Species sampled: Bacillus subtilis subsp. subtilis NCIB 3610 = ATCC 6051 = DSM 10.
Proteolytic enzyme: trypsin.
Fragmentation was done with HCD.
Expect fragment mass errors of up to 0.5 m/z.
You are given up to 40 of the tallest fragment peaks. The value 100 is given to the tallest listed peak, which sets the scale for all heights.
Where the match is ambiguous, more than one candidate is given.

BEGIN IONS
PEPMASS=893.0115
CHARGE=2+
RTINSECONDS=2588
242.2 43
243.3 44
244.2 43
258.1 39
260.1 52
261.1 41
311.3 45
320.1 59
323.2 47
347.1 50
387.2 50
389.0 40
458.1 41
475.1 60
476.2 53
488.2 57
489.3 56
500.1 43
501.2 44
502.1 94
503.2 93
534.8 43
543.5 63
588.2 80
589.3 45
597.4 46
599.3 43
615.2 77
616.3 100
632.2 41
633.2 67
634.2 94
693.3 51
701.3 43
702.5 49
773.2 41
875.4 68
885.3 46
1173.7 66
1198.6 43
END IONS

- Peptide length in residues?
  16 amino acid residues.

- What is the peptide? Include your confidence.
  KLAETDLNQALIQSIK
Estimated confidence: 99%
Other candidates: none close

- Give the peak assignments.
  y2 +IK: 260.1
y3 +S: 347.1
y4 +Q: 475.1
y5 +I: 588.2
y6 +L: 701.3
b2 +KL: 242.2
b8: 885.3

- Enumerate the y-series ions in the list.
  y2, y3, y4, y5 and y6.